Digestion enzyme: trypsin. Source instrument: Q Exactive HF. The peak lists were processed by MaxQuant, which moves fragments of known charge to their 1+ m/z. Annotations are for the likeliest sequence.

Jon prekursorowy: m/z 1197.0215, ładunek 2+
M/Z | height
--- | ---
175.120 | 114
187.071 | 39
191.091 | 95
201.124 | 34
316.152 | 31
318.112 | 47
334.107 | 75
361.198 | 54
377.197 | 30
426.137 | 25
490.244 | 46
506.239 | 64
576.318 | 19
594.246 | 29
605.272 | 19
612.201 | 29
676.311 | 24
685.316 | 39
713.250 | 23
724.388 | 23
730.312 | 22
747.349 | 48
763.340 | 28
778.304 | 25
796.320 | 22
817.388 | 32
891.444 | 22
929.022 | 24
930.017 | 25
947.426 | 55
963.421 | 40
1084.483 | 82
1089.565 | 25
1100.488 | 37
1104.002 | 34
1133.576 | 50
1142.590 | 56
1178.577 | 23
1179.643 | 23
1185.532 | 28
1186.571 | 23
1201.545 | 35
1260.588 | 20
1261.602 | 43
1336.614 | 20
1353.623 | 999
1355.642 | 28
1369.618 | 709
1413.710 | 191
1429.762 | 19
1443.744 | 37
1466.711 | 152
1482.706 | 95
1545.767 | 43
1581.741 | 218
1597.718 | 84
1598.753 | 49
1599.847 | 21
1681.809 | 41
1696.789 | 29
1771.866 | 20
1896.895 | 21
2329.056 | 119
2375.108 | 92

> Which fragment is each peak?
175.120 -> y1 | 361.198 -> y2 | 490.244 -> y3 | 605.272 -> y4 | 676.311 -> y5 | 747.349 -> y6 | 947.426 -> y8 | 1084.483 -> y9 | 1185.532 -> y10 | 1353.623 -> y12 | 1466.711 -> y13 | 1581.741 -> y14 | 891.444 -> y16++ | 1896.895 -> y17 | 1104.002 -> y19++ | 187.071 -> b2 | 334.107 -> b3 | 612.201 -> b5 | 713.250 -> b6 | 730.312 -> y6-NH3 | 1336.614 -> y12-NH3 | 201.124 -> internal-TV | 316.152 -> internal-DTV | 426.137 -> internal-M[+15.9949]YD

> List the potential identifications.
{"GEM[+15.9949]YDTVDIPATHAEAADEWR": "99%"}

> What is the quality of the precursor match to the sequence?
Computed m/z 1197.0212, giving +0.3 ppm error.

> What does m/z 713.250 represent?
Identity of m/z 713.250: b6 - the first 6 residues (GEMYDT), charge 1+.

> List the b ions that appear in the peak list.
b2, b3, b5 and b6.